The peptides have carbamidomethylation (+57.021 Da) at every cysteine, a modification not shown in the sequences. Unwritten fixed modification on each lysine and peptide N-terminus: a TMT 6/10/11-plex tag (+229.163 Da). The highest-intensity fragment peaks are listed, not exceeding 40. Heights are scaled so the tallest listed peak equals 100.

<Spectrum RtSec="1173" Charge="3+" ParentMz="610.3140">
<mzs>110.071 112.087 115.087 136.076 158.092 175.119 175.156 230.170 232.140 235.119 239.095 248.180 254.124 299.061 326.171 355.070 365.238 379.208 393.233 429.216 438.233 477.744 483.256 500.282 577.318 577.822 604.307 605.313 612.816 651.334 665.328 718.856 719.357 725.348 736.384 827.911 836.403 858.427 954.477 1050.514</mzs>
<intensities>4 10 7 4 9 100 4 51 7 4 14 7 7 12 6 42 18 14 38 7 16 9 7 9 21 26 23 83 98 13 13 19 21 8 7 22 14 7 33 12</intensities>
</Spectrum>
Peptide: YPDNRPHGYPLDR (almost certain, 99%)
Chemical formula: C79[13C]4H122N23[15N]O23; Theoretical neutral mass: 1827.9219 Da; Bond coverage: 7 of 12; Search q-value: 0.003; Observed mass: 1827.920 Da
Assignments:
  110.071 H immonium
  112.087 R-NH3 immonium
  136.076 Y immonium
  158.092 y1-NH3+
  175.119 y1+
  230.170 tag ion
  235.119 int PH
  326.171 int PLD
  365.238 a1+
  393.233 b1+
  429.216 y7++
  438.233 b5++
  477.744 y8++
  483.256 y4-NH3+
  500.282 y4+
  577.318 a3+
  604.307 parent-H2O+++
  605.313 b3+
  612.816 y10++
  665.328 b9++
  718.856 y12++
  719.357 b4+
  827.911 b12++
  858.427 b5-NH3+
  954.477 y8+

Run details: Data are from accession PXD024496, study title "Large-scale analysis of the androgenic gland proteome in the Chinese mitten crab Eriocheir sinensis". Sample: Eriocheir sinensis. Conditions of this sample: material: androgenic gland. The protease used was trypsin. Tandem mass spectra were obtained on Q Exactive HF by means of HCD fragmentation.